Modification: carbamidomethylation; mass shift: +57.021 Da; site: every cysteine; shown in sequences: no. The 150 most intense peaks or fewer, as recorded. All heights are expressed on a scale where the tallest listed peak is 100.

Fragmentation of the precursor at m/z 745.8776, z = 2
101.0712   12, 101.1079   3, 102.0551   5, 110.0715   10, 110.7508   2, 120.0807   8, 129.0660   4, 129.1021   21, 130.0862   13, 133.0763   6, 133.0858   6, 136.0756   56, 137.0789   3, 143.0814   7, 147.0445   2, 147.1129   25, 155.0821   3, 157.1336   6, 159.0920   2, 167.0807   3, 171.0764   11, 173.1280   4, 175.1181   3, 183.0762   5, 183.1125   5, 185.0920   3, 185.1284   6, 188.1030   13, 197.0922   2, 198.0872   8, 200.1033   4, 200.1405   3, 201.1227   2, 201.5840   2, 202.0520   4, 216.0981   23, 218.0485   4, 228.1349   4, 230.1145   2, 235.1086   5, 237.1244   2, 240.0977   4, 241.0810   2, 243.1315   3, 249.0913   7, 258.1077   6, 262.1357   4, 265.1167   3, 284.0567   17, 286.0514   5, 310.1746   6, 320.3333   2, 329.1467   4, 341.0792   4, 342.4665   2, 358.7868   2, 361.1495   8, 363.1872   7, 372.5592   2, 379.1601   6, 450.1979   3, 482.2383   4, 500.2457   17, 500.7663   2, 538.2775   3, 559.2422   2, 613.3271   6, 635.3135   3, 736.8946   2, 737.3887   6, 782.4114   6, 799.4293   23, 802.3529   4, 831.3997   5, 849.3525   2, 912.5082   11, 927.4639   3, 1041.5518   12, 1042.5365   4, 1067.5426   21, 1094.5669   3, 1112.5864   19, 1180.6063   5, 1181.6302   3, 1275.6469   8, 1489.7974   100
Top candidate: NTYAELSVLHSEK
Conf.: 0.99
Formula: C65H103N17O23
Error: -0.4 ppm
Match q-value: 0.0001
Protein: Embryonic globin beta e2 (hbbe2, Q7T1B0)
Location: 84-96
Taxon: Danio rerio
Measured neutral mass: 1489.741 Da
Order taken from the database: N1-T2, S7-V8, S11-E12
Explained peaks:
- 101.1079: imm K
- 102.0551: imm E
- 110.0715: imm H
- 129.1021: y1-18
- 130.0862: y1-17
- 136.0756: imm Y
- 137.0789: imm Y+i
- 147.1129: y1
- 173.1280: int. LS-28
- 183.1125: int. LS-18
- 188.1030: a2
- 198.0872: b2-18
- 201.1227: int. LS
- 216.0981: b2
- 235.1086: int. YA
- 237.1244: int. TY-28
- 243.1315: int. EL
- 265.1167: int. TY
- 361.1495: b3-18
- 363.1872: y3
- 379.1601: b3
- 450.1979: b4
- 482.2383: y4-18
- 500.2457: y4
- 613.3271: y5
- 782.4114: y7-17
- 799.4293: y7
- 912.5082: y8
- 1041.5518: y9
- 1094.5669: y10-18
- 1112.5864: y10
- 1275.6469: y11

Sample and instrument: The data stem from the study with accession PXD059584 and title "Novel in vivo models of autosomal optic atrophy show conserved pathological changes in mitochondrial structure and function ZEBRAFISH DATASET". Origin (species): Danio rerio. Digestion of the proteins employed trypsin. Mass spectrometer: Q Exactive. These are deconvoluted peaks, so an ion of higher charge, the precursor included, can appear at its 1+ m/z.